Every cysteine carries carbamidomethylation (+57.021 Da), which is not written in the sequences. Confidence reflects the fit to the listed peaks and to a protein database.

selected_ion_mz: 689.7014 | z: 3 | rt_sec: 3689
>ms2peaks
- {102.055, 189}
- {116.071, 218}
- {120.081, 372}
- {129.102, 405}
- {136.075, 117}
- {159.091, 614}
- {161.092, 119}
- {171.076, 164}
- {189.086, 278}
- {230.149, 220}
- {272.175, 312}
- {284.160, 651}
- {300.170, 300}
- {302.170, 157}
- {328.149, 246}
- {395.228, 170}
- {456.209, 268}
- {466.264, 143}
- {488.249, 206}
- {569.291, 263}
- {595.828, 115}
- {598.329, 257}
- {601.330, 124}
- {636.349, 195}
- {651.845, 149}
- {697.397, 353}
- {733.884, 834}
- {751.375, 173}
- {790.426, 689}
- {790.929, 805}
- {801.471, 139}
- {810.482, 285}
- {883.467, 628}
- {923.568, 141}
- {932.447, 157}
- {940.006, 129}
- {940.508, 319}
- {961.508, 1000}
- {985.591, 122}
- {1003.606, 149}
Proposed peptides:
1. STLWLFETKPLDAFRDK	99%
Chemical formula: C97H147N23O27
Error: -0.6 ppm
Explained intensity: 71%
Cleavages seen: 8 of 16
From protein: Xin actin-binding repeat-containing protein 1 (XIRP1, Q702N8)
Position in protein: 380-396
Precursor neutral mass: 2066.082 Da
Stretches of unproven order: S1-T2, F6-E7, T8-K9, P10-L11, A13-K17
Labelled peaks: 961.508 [y8], 733.884 [y12++], 790.929 [y13++ 13C], 790.426 [y13++], 284.160 [b3-H2O], 883.467 [y14++], 159.091 [Imm-W], 129.102 [y1-H2O], 120.081 [Imm-F], 272.175 [int. LW-CO], 300.170 [int. LW], 189.086 [b2], 230.149 [int. TK], 488.249 [b4], 636.349 [y5], 102.055 [Imm-E], 751.375 [y6], 171.076 [b2-H2O], 302.170 [b3], 940.006 [y15++], 601.330 [b5], 161.092 [a2], 595.828 [y10++]

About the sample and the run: Sampled organism(s): Homo sapiens. Sample conditions: clinical group: histologically normal; time: fetal; material: heart; extract: SDS-PAGE gel protein fractionation; method: gel fractionation, LTQ Orbitrap Velos; fraction: 04. The peptides come from proteins digested with trypsin. Fragmentation was carried out by HCD.